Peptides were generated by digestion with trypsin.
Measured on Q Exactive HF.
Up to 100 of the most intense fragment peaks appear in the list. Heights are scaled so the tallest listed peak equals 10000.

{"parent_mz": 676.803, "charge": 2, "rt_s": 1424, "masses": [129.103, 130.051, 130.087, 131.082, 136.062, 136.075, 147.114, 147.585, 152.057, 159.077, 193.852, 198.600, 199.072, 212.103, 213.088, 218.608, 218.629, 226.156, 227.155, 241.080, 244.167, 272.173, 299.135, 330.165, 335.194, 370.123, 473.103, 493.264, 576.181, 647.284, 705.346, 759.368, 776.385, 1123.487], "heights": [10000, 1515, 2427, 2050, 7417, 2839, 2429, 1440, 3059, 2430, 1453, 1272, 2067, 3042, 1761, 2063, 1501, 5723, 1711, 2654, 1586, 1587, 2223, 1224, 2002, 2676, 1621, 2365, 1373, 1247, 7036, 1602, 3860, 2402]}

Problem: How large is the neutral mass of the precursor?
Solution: By the relation M = (m/z − 1.00728) × 2, M is 1351.591 Da.

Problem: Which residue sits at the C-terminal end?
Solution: Lysine, i.e. K.

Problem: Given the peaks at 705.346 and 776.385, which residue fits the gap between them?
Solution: The residue matching the gap of 71.039 is alanine (A), residue mass 71.037.

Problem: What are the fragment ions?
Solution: 147.11 = y1; 335.19 = y3; 493.26 = y5; 705.35 = y7; 776.39 = y8; 1123.49 = y11; 159.08 = b2; 129.10 = y1-H2O; 130.09 = y1-NH3; 759.37 = y8-NH3; 212.10 = b3-H2O; 299.14 = b4-H2O; 131.08 = a2

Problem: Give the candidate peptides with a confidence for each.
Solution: ASASMEAPDSASTK
Confidence: 99%
Alternatives: none close

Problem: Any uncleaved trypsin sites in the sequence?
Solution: None.

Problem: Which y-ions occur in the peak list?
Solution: y1, y3, y5, y7, y8 and y11.

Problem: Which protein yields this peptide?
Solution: Uncharacterized protein (ALT_0100, A0AAN4PAF7, Aspergillus lentulus), residues 338 to 351 (not unique: other genes encoding it, 3).

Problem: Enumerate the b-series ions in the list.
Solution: b2.